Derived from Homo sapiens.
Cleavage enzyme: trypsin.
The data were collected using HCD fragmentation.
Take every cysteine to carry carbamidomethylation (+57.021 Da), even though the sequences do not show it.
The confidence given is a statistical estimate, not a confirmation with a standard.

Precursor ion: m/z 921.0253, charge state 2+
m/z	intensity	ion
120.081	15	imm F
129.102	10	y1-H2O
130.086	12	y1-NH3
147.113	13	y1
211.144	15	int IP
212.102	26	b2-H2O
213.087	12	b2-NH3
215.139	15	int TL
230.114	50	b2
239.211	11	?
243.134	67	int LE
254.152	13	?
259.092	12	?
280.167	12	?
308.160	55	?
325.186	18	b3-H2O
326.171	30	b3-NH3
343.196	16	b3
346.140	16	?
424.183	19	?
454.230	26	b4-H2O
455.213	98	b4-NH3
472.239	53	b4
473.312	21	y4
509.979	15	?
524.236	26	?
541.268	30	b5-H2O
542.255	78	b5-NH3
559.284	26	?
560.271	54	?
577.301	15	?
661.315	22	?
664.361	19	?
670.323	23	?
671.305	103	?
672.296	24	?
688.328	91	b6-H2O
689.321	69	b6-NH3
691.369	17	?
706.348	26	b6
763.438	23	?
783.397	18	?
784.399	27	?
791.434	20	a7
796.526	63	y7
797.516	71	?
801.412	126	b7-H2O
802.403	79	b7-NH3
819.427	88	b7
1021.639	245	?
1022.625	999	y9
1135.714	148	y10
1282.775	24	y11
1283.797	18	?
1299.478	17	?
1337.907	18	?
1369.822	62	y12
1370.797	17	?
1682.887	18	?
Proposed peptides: {"QTLESFIPQ[Deamidated]PLINVIK": "probable, 90%", "QTLESFIPQPLIN[Deamidated]VIK": "outside chance, 10%"}
Modified residues: deamidation on Q9 | Calculated monoisotopic mass: 1840.0346 Da | Explained intensity: 72% | Backbone bonds with an ion: 9 of 15 | Protein match: tRNA (cytosine(34)-C(5))-methyltransferase, mitochondrial (NSUN3, Q9H649) | Species: Homo sapiens